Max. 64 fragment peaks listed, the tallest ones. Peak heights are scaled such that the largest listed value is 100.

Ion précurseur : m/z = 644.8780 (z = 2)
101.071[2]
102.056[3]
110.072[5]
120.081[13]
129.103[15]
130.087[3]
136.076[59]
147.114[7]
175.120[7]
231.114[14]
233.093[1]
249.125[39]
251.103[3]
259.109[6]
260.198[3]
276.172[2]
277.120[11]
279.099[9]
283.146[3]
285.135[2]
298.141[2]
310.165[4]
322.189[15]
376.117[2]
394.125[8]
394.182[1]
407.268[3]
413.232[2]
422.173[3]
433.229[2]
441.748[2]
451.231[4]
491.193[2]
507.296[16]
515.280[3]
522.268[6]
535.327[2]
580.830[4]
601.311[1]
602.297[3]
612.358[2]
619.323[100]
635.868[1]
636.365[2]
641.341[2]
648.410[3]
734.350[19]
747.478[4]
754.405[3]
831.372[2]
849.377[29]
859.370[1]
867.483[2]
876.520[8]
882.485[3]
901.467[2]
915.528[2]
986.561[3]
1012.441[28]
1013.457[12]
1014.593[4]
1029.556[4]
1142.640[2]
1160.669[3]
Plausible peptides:
#1 KFHEVLQFLK | firm, 99%
PTMs: none
Formula: C63H97N15O14
Theoretical neutral mass: 1287.7339 Da
Mass error: +5.8 ppm
Matched intensity: 22%
Bond coverage: 9 of 9
Precursor neutral mass: 1287.741 Da
Peak labels:
  507.296 y8++
  129.103 y1-H2O
  120.081 immonium F
  876.520 y7
  147.114 y1
  110.072 immonium H
  580.830 y9++
  1029.556 b8
  747.478 y6
  515.280 b8++
  260.198 y2
  130.087 y1-NH3
  102.056 immonium E
  882.485 b7
  648.410 y5
  407.268 y3
  441.748 b7++
  413.232 b3
  433.229 b7-NH3++
  1142.640 b9
  636.365 precursor-NH3++
  276.172 b2
  101.071 immonium Q
  641.341 b5
  535.327 y4
  635.868 precursor-H2O++
Probable second peptide in the scan: EFYDDPAEFR (2+), giving y1 175.120, b2 277.120, y2 322.189, y3 451.231, y4 522.268, y5 619.323, y6 734.350, y7 849.377, y8 1012.441

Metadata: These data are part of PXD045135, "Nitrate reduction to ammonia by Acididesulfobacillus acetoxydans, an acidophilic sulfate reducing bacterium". The sample comes from Acididesulfobacillus acetoxydans. Conditions of this sample: strain: DSM 29876; material: cells; medium: anoxic basal medium with glycerol and yeast extract; time: mid-exponential phase; treatment: nitrate as electron acceptor (20 mM nitrate). The peptides come from proteins digested with trypsin. Note that the data were acquired on Orbitrap Exploris 480 with HCD fragmentation.